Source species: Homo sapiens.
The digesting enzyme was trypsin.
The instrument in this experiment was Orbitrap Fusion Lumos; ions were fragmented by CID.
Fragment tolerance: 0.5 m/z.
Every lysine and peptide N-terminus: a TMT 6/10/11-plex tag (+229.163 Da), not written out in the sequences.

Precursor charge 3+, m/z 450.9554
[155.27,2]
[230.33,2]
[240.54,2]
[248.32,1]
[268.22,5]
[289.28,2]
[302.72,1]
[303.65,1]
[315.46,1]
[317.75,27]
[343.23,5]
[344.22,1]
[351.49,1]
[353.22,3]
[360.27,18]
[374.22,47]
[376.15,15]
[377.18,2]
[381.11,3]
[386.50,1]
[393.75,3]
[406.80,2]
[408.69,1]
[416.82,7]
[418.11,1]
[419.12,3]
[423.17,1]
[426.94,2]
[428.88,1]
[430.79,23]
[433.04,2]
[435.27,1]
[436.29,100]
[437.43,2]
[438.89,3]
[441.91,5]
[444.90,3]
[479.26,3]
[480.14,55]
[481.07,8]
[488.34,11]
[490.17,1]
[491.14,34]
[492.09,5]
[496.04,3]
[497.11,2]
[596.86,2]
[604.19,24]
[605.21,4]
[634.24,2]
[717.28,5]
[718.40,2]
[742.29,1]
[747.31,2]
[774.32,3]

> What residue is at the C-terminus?
Lysine, K.

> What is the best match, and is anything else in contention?
LHPGLLDK
Est. probability: 0.99
Lower-ranked matches: none in contention

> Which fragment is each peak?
{"b2++": 240.54, "b4++": 317.75, "b1+": 343.23, "b5++": 374.22, "y1+": 376.15, "y1+ iso1": 377.18, "b6++": 430.79, "y6++": 436.29, "b7-H2O++": 479.26, "b2+": 480.14, "b2+ iso1": 481.07, "b7++": 488.34, "y2+": 491.14, "y2+ iso1": 492.09, "y3+": 604.19, "y3+ iso1": 605.21, "y4+": 717.28, "y4+ iso1": 718.40, "y5+": 774.32}

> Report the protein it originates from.
E3 ubiquitin-protein ligase TRIM56 (TRIM56, Q9BRZ2), residues 354 to 361.

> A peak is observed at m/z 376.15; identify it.
Ion y1+ is the peak at m/z 376.15: the last residue (K), charge 1+.